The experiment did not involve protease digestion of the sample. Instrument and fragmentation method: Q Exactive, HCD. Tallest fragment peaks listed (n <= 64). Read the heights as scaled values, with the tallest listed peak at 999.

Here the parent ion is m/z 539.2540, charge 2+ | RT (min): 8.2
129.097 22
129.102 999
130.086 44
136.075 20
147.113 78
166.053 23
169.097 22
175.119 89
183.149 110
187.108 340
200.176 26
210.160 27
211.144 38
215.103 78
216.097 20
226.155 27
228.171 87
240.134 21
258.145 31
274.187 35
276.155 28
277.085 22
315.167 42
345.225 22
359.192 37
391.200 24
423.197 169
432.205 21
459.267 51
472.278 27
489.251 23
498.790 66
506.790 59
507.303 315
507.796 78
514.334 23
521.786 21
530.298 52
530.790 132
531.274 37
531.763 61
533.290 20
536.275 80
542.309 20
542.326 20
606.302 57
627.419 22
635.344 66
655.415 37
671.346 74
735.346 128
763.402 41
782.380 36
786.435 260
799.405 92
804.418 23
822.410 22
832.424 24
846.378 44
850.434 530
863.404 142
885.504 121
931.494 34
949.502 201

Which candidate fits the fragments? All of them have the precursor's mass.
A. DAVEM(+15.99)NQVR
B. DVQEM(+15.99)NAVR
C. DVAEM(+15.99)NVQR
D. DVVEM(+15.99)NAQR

Candidate B.

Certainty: high
Peaks accounted for:
m/z 175.12: y1
m/z 187.11: a2
m/z 215.10: b2
m/z 274.19: y2
m/z 315.17: a3
m/z 345.23: y3
m/z 423.20: y7-H2O++
m/z 432.21: y7++
m/z 459.27: y4
m/z 542.31: y5-CH4SO
m/z 606.30: y5
m/z 671.35: y6-CH4SO
m/z 735.35: y6
m/z 799.41: y7-CH4SO
m/z 846.38: y7-NH3
m/z 863.40: y7